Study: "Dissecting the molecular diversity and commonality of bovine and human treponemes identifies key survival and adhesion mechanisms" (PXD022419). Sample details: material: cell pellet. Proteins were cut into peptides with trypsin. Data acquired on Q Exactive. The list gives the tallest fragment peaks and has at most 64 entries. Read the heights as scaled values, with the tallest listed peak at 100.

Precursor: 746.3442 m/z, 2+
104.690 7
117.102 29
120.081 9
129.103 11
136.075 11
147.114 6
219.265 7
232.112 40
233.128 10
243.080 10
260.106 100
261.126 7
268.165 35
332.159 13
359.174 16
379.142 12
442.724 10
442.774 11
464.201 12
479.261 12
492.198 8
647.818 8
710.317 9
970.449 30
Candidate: VC[Carbamidomethyl]VYPYAC[Carbamidomethyl]FANK, probability 99%
Modifications: carbamidomethylation on C2 and carbamidomethylation on C8 | Elemental formula: C68H98N16O18S2 | Calculated monoisotopic mass: 1490.6686 Da | Mass error: +3.5 ppm | Backbone bonds with an ion: 6 of 11 | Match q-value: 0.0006 | Protein match: Endonuclease/exonuclease/phosphatase domain-containing protein (HMPREF9195_00879, A0AA87NV39) | Residues: 530-541 | Measured neutral mass: 1490.674 Da
Peak assignments:
  147.114 y1
  479.261 y4
  710.317 y6
  970.449 y8
  260.106 b2
  359.174 b3
  129.103 y1-H2O
  232.112 a2
  233.128 int. YP-CO
  261.126 int. YP
  332.159 int. PYA
  379.142 int. AC[Carbamidomethyl]F
  120.081 immonium F
  136.075 immonium Y